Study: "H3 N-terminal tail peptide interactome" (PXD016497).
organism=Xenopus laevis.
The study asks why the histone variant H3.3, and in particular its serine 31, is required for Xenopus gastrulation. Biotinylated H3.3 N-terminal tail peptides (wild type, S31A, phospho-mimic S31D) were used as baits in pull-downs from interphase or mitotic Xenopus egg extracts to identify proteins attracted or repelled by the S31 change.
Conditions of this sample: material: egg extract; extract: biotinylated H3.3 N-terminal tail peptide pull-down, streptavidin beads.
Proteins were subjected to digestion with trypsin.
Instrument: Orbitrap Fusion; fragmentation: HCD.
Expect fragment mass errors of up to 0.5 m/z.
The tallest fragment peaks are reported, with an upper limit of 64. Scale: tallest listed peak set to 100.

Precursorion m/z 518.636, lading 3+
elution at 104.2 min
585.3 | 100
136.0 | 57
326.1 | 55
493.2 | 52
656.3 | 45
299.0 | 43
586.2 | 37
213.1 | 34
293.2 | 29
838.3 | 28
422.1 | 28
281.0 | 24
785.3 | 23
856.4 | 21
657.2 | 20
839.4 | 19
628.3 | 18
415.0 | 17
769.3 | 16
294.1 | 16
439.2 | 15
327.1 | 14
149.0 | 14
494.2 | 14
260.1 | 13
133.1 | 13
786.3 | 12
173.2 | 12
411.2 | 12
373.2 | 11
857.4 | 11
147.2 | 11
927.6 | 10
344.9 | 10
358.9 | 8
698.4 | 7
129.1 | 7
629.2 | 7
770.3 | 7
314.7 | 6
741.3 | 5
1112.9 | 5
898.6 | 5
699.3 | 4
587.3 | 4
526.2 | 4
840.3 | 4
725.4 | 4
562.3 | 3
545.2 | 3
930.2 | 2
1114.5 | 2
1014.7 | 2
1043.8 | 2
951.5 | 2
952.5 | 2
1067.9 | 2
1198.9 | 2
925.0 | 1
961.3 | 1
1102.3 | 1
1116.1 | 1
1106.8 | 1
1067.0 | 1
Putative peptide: PPVQAYLSIPDIIK - 99%
Formula: C74H120N16O20; Calculated monoisotopic mass: 1552.8865 Da; Explained intensity: 62%; Organism: Xenopus laevis; Cleavage: one end was not made by the enzyme; Residues the ladder does not order: P1-Q4, P10-D11
Fragment matches:
585.3 → y5
136.0 → Imm-Y
493.2 → b5
656.3 → b6
586.2 → y5 iso1
293.2 → y5++
838.3 → b8-H2O
422.1 → b4
785.3 → y7
856.4 → b8
657.2 → b6 iso1
839.4 → b8-H2O iso1
628.3 → a6
769.3 → b7
494.2 → b5 iso1
260.1 → y2
786.3 → y7 iso1
373.2 → y3
857.4 → b8 iso1
147.2 → y1
698.4 → y6
129.1 → y1-H2O
770.3 → b7 iso1
898.6 → y8
1114.5 → y10-H2O